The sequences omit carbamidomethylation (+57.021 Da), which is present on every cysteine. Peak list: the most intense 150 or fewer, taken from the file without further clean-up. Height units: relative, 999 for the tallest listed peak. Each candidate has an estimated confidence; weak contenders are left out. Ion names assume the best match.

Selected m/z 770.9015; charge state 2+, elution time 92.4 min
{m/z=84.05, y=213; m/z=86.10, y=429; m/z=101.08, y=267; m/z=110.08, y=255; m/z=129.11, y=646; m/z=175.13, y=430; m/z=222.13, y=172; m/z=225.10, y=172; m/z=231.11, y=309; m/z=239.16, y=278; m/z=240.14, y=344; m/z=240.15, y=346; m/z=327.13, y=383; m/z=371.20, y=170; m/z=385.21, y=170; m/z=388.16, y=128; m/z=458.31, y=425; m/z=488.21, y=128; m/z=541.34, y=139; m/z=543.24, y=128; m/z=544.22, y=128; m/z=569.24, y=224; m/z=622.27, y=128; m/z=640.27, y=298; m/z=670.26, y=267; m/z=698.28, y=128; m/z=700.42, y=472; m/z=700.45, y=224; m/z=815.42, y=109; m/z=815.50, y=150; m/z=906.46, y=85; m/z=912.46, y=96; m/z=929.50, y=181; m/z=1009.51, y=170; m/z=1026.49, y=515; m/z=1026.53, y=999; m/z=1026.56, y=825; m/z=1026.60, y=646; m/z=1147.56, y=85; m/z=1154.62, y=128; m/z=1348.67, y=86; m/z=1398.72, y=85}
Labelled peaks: 231.11 = a2; 327.13 = internal-PND; 458.31 = y4; 569.24 = b10-NH3(2+); 700.45 = y6; 912.46 = y8-NH3; 929.50 = y8; 1009.51 = y9-NH3; 1026.56 = y9; 1154.62 = y10; 1348.67 = b12-H2O
Suggested sequence: (pyro)-QFQKPNDLEAIVR
Confidence in the match: fairly confident, 90%
Elemental formula: C69H109N19O21
Theoretical neutral mass: 1539.8045 Da
Share of listed intensity explained: 26%
Cleavages seen: 5 of 12
Observed mass: 1539.788 Da
Residues the ladder does not order: Q1-Q3, N6-D7, L8-E9, A10-R13

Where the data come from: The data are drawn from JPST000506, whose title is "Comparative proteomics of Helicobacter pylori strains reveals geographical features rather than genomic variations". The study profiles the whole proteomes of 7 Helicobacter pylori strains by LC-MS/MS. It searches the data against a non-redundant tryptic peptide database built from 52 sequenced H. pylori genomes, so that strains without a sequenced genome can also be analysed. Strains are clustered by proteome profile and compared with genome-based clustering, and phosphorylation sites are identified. Sample conditions: organism: Helicobacter pylori. The protein sample was treated with trypsin for digestion.